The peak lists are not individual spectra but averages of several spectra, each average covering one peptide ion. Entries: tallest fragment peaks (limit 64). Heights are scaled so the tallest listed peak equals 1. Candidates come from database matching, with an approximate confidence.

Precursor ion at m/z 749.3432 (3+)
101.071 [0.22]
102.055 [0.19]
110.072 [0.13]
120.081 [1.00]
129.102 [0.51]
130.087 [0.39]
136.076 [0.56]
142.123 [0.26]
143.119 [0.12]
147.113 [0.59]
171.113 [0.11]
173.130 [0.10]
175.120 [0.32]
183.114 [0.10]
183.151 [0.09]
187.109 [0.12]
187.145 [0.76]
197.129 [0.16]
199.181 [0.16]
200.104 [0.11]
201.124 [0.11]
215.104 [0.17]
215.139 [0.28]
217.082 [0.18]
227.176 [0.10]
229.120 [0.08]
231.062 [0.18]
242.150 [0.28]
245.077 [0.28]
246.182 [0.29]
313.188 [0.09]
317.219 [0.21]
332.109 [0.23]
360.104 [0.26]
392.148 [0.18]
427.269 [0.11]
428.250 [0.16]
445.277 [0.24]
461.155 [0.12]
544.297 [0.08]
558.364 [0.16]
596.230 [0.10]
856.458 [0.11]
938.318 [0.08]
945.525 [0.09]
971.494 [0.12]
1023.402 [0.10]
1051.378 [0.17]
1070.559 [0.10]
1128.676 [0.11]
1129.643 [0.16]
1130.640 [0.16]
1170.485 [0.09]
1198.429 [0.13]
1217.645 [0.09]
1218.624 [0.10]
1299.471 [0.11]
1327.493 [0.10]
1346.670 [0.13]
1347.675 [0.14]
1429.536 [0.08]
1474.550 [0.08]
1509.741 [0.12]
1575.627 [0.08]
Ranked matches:
1. ITDDEYYEFVDEFIQAVK with a sodium ion in place of a proton (+21.982 Da) (unlocalised) (prob. 0.99)
Protein: NAD-dependent malic enzyme (maeA, P26616)
Position in protein: 218-235
Protein's organism: Escherichia coli
Annotated peaks: 120.081 -> imm F; 187.145 -> a2; 147.113 -> y1; 136.076 -> imm Y; 129.102 -> y1-H2O; 130.087 -> y1-NH3; 246.182 -> y2; 215.139 -> b2; 245.077 -> DE internal; 242.150 -> IQ internal; 360.104 -> DDE internal; 445.277 -> y4; 332.109 -> TDD internal; 101.071 -> imm Q; 317.219 -> y3; 102.055 -> imm E; 217.082 -> TD internal; 231.062 -> DD internal; 215.104 -> VD internal; 428.250 -> y4-NH3; 197.129 -> b2-H2O; 558.364 -> y5; 1347.675 -> y11 isotope; 1346.670 -> y11; 461.155 -> TDDE internal; 971.494 -> y8; 187.109 -> VD-CO internal; 1509.741 -> y12; 143.119 -> AV-CO internal; 200.104 -> QA internal; 856.458 -> y7; 171.113 -> AV internal; 427.269 -> y4-H2O; 1070.559 -> y9; 313.188 -> IQA internal; 1217.645 -> y10

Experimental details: The analysed material came from Escherichia coli. The spectra were recorded with HCD fragmentation.